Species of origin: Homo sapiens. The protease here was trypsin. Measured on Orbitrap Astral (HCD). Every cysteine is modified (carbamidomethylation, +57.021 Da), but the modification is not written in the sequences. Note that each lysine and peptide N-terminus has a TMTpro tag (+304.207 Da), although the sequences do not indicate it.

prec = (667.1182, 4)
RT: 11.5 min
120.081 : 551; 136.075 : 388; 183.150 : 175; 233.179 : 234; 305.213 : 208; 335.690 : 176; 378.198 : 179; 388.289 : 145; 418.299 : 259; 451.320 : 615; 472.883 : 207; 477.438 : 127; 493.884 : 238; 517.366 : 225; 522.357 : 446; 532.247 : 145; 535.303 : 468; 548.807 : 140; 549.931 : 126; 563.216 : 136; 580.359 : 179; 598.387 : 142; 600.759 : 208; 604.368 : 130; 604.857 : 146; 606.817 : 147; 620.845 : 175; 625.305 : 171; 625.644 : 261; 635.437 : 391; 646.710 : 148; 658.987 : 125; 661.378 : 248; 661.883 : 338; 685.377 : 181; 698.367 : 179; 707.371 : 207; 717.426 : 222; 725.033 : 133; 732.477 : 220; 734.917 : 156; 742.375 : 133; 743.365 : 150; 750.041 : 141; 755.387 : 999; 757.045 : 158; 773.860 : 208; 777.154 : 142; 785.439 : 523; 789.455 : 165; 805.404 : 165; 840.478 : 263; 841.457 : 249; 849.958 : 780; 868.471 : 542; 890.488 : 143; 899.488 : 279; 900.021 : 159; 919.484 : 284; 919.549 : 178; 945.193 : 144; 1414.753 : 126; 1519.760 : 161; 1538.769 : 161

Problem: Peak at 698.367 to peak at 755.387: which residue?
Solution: A gap of 57.020 fits glycine (G), residue mass 57.021.

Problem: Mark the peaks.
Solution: immonium F at 120.081 | immonium Y at 136.075 | tag ion at 305.213 | y1+ at 451.320 | b2+ at 535.303 | y2+ at 598.387 | y8++ at 661.378 | y8++ 13C at 661.883 | b3+ at 698.367 | y9++ at 734.917 | b4+ at 755.387 | y10++ at 785.439 | a5+ at 840.478 | y11++ at 849.958 | b5+ at 868.471 | y12-H2O++ at 890.488 | y12++ at 899.488

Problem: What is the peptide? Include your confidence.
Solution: ETYGLVETFNLRPNEFK (0.99)